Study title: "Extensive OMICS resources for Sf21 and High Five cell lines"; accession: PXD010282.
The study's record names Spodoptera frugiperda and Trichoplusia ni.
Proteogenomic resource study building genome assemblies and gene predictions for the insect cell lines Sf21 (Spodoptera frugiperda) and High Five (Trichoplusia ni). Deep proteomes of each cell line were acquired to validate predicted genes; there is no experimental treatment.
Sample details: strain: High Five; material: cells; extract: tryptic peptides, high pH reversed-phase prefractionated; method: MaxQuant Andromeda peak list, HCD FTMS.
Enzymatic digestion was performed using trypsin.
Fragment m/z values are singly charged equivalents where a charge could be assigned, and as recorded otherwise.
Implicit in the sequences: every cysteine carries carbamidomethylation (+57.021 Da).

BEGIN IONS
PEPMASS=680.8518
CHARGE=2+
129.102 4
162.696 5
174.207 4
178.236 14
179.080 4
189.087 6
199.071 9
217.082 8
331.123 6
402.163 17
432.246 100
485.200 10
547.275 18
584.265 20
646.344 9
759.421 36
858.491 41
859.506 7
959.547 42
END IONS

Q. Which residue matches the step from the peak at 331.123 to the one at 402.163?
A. The gap is 71.040, which matches alanine (A), residue mass 71.037.

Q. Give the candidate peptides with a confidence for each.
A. DTNATVIVDPSTK
Estimated probability: 0.99
Other possibilities: none found

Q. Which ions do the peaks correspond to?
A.
y4	432.246
y5 +D	547.275
y6 +V	646.344
y7 +I	759.421
y8 +V	858.491
y9 +T	959.547
b2 +DT	217.082
b3 +N	331.123
b4 +A	402.163
y1-H2O	129.102
b2-H2O	199.071
b5-H2O	485.200
b6-H2O	584.265
a2	189.087

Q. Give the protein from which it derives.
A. Probable inactive tRNA-specific adenosine deaminase-like protein 3 (LOC113500320, A0A7E5W9J2, Trichoplusia ni), residues 204 to 216.

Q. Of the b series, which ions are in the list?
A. b2, b3 and b4.